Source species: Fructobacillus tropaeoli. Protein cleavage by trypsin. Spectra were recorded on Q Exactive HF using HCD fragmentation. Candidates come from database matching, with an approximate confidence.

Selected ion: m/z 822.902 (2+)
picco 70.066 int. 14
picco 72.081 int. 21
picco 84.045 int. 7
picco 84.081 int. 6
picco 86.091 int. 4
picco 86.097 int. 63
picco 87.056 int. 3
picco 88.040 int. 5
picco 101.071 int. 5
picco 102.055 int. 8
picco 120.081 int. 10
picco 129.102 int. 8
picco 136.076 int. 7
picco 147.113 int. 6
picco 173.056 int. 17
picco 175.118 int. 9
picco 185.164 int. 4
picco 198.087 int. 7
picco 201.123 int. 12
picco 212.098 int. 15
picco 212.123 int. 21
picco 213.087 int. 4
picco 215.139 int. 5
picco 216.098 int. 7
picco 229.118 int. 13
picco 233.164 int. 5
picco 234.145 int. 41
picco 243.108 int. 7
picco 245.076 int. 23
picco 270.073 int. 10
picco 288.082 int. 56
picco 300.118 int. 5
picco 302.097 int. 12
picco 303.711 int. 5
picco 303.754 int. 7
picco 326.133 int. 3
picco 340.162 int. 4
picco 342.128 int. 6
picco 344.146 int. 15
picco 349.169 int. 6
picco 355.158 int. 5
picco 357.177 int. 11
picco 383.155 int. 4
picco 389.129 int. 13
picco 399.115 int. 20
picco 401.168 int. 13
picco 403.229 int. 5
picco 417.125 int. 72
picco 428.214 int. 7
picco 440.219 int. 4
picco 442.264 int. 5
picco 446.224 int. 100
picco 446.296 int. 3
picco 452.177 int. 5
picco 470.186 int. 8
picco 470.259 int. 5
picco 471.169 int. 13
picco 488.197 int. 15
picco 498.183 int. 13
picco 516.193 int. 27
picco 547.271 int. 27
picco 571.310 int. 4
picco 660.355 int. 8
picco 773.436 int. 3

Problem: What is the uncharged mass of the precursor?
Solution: Using (m/z − 1.00728) × 2, the mass is 1643.789 Da.

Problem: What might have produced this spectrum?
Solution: {"DGDEVIGADILTPDSK": "high"}

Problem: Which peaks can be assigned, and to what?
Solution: Imm-P (70.066); Imm-V (72.081); Imm-E-H2O (84.045); Imm-K-NH3 (84.081); Imm-L/I (86.097); a1 (88.040); Imm-E (102.055); y1-H2O (129.102); y1 (147.113); b2 (173.056); int(EV-CO) (201.123); int(PD) (213.087); int(LT) (215.139); int(EV) (229.118); y2 (234.145); int(DE) (245.076); b3-H2O (270.073); b3 (288.082); int(PDS) (300.118); int(GDE) (302.097); int(DEV-H2O) (326.133); int(DEV) (344.146); y3 (349.169); int(IGAD) (357.177); a4 (389.129); b4-H2O (399.115); int(GDEV) (401.168); b4 (417.125); y4-H2O (428.214); y4 (446.224); a5 (488.197); b5-H2O (498.183); b5 (516.193); y5 (547.271); y6 (660.355); y7 (773.436)

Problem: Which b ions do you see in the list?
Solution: b2, b3, b4 and b5.

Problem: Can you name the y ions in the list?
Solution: y1, y2, y3, y4, y5, y6 and y7.

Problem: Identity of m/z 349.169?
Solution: The peak at m/z 349.169 belongs to y3, i.e. the last 3 residues (DSK), charge 1+.

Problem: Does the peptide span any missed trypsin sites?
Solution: Missed cleavages: none.